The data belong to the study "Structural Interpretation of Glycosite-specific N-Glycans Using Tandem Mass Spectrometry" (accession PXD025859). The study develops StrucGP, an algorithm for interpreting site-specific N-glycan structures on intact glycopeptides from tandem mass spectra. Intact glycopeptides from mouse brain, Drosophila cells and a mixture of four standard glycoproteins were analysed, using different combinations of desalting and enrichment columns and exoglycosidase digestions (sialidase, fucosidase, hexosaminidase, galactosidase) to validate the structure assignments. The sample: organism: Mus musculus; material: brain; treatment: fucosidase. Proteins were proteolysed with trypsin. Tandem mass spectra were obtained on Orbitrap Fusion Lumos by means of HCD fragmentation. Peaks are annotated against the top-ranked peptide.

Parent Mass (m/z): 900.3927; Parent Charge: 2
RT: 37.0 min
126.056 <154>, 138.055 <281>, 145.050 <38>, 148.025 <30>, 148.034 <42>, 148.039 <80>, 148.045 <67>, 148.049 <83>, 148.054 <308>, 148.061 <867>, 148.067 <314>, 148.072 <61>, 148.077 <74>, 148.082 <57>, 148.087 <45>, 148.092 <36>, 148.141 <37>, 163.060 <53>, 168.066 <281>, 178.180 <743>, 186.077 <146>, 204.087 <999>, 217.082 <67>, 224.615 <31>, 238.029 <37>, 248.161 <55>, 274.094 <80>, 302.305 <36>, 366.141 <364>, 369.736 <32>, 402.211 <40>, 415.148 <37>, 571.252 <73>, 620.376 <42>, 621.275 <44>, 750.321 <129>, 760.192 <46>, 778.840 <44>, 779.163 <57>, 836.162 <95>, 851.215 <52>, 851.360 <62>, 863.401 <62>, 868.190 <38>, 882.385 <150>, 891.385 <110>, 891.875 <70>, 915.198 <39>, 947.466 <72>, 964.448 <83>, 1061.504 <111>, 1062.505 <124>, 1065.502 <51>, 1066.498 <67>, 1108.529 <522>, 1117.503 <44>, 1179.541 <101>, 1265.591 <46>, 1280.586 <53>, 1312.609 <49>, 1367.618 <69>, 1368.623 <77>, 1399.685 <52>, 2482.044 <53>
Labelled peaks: none
Call: unidentified